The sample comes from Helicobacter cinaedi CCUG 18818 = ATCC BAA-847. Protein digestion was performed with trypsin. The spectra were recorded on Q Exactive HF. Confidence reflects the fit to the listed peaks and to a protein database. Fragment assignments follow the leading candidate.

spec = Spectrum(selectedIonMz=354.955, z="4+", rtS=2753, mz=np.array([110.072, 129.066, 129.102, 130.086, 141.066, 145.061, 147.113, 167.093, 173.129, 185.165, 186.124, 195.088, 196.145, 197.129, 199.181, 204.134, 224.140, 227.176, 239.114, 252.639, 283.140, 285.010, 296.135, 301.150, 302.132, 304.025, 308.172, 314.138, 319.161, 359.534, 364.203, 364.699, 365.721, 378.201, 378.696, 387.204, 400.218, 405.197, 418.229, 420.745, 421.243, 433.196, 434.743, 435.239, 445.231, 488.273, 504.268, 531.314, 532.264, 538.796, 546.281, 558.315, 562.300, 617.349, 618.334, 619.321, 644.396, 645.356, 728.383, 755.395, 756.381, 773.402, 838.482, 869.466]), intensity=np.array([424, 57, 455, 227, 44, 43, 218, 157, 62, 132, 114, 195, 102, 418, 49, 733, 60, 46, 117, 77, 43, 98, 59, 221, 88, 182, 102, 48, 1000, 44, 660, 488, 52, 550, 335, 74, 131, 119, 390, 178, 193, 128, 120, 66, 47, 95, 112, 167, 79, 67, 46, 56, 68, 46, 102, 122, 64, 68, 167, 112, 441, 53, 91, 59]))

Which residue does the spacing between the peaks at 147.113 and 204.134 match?
Here the gap is 57.021, a match for glycine (G) with its residue mass of 57.021.

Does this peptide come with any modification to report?
Yes. Mods: deamidation on N11.

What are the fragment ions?
110.072 -> Imm-H, 129.102 -> y1-18, 130.086 -> y1-17, 147.113 -> y1, 167.093 -> int HG-28, 186.124 -> y2-18, 195.088 -> int HG, 199.181 -> int IL-28, 204.134 -> y2, 224.140 -> b2-18, 227.176 -> int IL, 239.114 -> int TH, 296.135 -> int THG, 301.150 -> y3-18, 302.132 -> y3-17, 308.172 -> int GHI, 319.161 -> y3, 359.534 -> y10^3, 378.201 -> b7-18^2, 378.696 -> b7-17^2, 387.204 -> b7^2, 400.218 -> y4-18, 418.229 -> y4, 433.196 -> int THGH, 434.743 -> b8-18^2, 435.239 -> b8-17^2, 445.231 -> int HGHI, 488.273 -> y9^2, 531.314 -> y5, 538.796 -> y10^2, 562.300 -> b5-17, 618.334 -> b6-18, 619.321 -> b6-17, 644.396 -> y6, 755.395 -> b7-18, 756.381 -> b7-17, 773.402 -> b7, 838.482 -> y8, 869.466 -> b8-17

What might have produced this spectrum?
  QLVTHGHILVN[+0.9840]GK (confidence 0.99)

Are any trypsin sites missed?
Count: 0.